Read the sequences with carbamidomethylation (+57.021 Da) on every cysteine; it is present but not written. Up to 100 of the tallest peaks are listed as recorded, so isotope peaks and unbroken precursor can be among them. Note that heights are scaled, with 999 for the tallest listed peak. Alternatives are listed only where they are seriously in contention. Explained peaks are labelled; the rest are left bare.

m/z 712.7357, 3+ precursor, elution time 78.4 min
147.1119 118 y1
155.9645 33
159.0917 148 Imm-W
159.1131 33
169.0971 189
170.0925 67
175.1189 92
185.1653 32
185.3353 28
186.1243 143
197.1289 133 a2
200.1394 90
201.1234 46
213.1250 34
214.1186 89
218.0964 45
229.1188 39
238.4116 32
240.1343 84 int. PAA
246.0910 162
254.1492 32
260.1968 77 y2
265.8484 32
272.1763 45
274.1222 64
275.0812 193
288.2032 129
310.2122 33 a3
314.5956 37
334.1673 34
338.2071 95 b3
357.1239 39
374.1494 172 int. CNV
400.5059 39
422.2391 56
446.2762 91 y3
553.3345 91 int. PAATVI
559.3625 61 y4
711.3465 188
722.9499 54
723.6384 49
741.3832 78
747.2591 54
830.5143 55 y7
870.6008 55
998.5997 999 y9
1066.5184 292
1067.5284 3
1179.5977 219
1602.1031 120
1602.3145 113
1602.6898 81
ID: [Gln->pyro-Glu]-QIICNVLDAKPAATVIWLK, high
Mass error: +1.9 ppm
Cleavages seen: 7 of 18
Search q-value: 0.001
Precursor neutral mass: 2135.185 Da
Order not fixed by the main ion series: Q1-I3, C4-K10, P11-A12, A13-V15

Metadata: The sample was prepared from Schistosoma mansoni. The sample: material: esophageal fragment; time: adult, 45 days after mouse infection. Enzymatic digestion was performed using trypsin.